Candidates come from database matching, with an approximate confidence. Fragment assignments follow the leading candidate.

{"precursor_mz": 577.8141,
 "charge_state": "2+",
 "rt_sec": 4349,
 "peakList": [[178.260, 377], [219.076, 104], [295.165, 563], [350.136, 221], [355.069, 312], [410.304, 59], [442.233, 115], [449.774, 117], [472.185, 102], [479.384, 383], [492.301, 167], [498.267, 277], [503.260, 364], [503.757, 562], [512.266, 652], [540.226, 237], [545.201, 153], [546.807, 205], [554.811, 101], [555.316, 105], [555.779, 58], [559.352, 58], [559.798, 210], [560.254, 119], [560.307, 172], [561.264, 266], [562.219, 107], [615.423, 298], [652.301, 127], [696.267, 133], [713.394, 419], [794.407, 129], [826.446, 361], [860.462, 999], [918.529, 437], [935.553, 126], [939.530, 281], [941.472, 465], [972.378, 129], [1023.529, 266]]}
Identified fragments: 295.165: y2 +YL, 442.233: y3 +F, 555.316: y4 +I, 826.446: y6 +DR, 939.530: y7 +I, 713.394: b6, 860.462: b7 +F, 1023.529: b8 +Y, 512.266: b8²⁺, 503.260: b8-H2O²⁺, 503.757: b8-NH3²⁺
Peptide call: NTIDRIFYL
ID confidence: confident
Modifications: none | Molecular formula: C54H83N13O15 | Monoisotopic mass: 1153.6132 Da | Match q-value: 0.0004 | From protein: GRB2-associated-binding protein 1 (GAB1, Q13480) | Position in protein: 88-96 | Species: Homo sapiens | Residues whose order the peaks leave open: N1-T2, D4-R5

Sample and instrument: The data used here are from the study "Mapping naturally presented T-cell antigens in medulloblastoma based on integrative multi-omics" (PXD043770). Taxon: Homo sapiens. Data were acquired on peptides that had not been treated with a protease. Acquisition details: instrument Orbitrap Fusion Lumos, fragmentation CID.